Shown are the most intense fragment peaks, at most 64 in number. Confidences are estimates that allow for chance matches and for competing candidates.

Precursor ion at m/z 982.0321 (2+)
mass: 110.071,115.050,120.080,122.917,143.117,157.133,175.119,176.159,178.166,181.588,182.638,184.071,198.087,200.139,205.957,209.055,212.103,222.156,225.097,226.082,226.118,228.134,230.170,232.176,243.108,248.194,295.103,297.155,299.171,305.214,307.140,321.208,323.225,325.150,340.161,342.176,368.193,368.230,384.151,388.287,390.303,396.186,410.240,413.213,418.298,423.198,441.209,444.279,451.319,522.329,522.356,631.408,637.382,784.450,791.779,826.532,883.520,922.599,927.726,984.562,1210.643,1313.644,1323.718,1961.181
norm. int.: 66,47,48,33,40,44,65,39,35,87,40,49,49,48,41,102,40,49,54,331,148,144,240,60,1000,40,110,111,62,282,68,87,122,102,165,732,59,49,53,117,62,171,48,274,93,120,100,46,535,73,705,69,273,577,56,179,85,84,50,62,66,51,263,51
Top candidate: NQVALNPQNTVFDAK[TMTpro]
Confidence: 99%
PTMs: a TMTpro tag on K15
Calculated mass: 1962.0495 Da
Mass error: +0.1 ppm
Backbone bonds with an ion: 10 of 14
Measured neutral mass: 1962.050 Da
Assignments: 451.32 = y1, 522.36 = y2, 637.38 = y3, 784.45 = y4, 883.52 = y5, 984.56 = y6, 1323.72 = y9, 243.11 = b2, 342.18 = b3, 413.21 = b4, 225.10 = b2-H2O, 226.08 = b2-NH3, 325.15 = b3-NH3, 396.19 = b4-NH3, 200.14 = internal QV-CO, 212.10 = internal NP, 226.12 = internal PQ, 228.13 = internal QV, 299.17 = internal QVA, 340.16 = internal NPQ, 441.21 = internal PQNT, 120.08 = imm. F, 305.21 = tag ion

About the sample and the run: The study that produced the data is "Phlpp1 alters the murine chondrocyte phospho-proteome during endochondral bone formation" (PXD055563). This sample is of Mus musculus origin. Recorded for this sample: material: chondrocytes; extract: total protein (unenriched); fraction: 10. The proteins were cleaved with trypsin. Run on Orbitrap Fusion Lumos.